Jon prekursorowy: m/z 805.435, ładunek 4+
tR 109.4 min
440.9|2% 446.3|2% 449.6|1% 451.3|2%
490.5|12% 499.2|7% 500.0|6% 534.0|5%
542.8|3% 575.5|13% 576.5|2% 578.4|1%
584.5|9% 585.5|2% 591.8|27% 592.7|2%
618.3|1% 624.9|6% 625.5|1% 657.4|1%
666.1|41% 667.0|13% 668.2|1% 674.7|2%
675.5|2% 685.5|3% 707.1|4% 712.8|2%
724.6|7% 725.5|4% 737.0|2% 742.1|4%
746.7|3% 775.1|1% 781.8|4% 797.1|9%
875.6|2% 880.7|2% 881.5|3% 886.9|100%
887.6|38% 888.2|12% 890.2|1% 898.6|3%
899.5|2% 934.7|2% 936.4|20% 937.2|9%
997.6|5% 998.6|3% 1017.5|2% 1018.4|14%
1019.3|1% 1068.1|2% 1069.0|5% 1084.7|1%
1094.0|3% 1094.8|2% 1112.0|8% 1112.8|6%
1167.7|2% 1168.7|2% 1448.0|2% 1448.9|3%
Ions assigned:
591.8,y12+++
886.9,y12++
898.6,b5
899.5,b5 M+1
936.4,y13++
997.6,b6
998.6,b6 M+1
1017.5,y14++
1112.0,y16++
Peptide candidates:
#1 (tmtpro)-TFDETVSTYVPLAQQVEDFHK(tmtpro)R, 99%
Chemical formula: C133[13C]14H226N32[15N]4O44; Calculated mass: 3217.6905 Da; Bonds covered: 5 of 21; From protein: Targeting protein for Xklp2 (TPX2, Q9ULW0); Residues: 316-337; Organism: Homo sapiens; Observed mass: 3217.711 Da; Residues the ladder does not order: T1-T5, S7-T8, P11-R22

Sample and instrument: Sample organism: Homo sapiens. The sample: strain: Ramos; material: cells. Proteolysis: trypsin. The technique used to fragment the peptides was CID. MS2 resolution: low (0.5 m/z tolerance).